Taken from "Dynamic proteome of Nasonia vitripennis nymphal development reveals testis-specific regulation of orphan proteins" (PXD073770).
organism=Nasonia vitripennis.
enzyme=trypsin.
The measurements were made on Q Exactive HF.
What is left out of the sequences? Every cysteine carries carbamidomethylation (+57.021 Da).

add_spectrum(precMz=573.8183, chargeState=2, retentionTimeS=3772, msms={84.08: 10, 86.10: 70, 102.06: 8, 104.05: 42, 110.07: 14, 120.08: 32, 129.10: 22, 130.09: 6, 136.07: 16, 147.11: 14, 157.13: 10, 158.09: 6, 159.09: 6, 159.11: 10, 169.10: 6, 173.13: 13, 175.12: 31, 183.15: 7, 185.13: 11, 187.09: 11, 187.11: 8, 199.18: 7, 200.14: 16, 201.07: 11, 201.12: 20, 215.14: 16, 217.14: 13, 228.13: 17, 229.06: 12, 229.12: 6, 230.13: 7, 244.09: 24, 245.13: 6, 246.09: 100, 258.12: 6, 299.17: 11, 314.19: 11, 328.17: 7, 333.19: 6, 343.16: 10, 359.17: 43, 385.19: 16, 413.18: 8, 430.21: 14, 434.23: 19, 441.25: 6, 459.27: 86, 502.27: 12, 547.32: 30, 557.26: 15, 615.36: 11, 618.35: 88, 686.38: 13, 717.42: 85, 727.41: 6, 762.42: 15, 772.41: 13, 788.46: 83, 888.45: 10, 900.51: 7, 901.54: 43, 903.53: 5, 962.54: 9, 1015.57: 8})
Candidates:
  MNLAVALTASR 99%
PTMs: none
Calculated mass: 1145.6227 Da
Matched intensity: 58%
Backbone bonds with an ion: 8 of 10
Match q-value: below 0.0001
Species: Nasonia vitripennis
Residues whose order the peaks leave open: M1-N2, A9-S10
Assigned peaks: 86.10: imm. L/I | 104.05: imm. M | 157.13: internal LA-CO | 158.09: y1-NH3 | 175.12: y1 | 185.13: internal LA | 200.14: internal NL-CO | 215.14: internal LT | 228.13: internal NL | 229.06: b2-NH3 | 246.09: b2 | 299.17: internal NLA | 333.19: y3 | 359.17: b3 | 413.18: b4-NH3 | 430.21: b4 | 434.23: y4 | 547.32: y5 | 618.35: y6 | 717.42: y7 | 788.46: y8 | 901.54: y9